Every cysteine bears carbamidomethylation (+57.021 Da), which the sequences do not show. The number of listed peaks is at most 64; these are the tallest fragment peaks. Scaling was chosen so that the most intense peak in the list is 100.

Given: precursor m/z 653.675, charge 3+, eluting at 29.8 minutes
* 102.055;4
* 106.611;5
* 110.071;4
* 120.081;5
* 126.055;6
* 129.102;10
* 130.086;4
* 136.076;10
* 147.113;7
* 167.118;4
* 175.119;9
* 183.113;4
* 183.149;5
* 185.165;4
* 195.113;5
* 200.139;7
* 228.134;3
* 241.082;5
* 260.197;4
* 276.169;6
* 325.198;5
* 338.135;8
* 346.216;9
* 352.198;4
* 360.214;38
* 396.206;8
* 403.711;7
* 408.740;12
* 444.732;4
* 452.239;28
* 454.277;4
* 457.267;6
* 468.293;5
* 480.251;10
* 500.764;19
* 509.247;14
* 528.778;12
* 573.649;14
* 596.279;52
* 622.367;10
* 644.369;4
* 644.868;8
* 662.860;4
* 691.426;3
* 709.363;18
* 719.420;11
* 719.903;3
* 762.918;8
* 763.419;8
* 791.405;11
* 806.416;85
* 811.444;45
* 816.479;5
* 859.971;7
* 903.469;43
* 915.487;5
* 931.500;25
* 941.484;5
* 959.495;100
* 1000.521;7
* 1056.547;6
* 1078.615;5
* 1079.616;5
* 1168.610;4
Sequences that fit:
#1 EE[Dehydrated]PPSLRPAPPPISGGGYR 75%
#2 E[Dehydrated]EPPSLRPAPPPISGGGYR 15%
Too few site-determining ions to place the modification firmly.
Source protein: Fibrinogen beta chain (Fgb, Q8K0E8); Position in protein: 44-62; Organism: Mus musculus
Interpreted peaks under the best match:
a1 102.055
Imm-Y 136.076
internal PP-CO 167.118
y1 175.119
internal PP 195.113
b2 241.082
internal RPA 325.198
b3 338.135
b7++ 396.206
y8++ 403.711
b8++ 444.732
y9++ 452.239
internal PSLR 454.277
b9++ 480.251
y10++ 500.764
y5 509.247
b10++ 528.778
y17+++ 573.649
y6 596.279
internal PSLRPA 622.367
y13++ 662.860
y7 709.363
y15++ 762.918
y15++ isotope 763.419
b7 791.405
y8 806.416
y16++ 811.444
y17++ 859.971
y9 903.469
y18++ 915.487
a9 931.500
b9-H2O 941.484
b9 959.495
y10 1000.521
b10 1056.547
y12 1168.610

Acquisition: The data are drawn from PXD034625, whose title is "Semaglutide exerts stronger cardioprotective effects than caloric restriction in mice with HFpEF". The specimen is from Mus musculus. Sample details: material: blood plasma. Proteolytic enzyme: trypsin. The fragments were produced by HCD.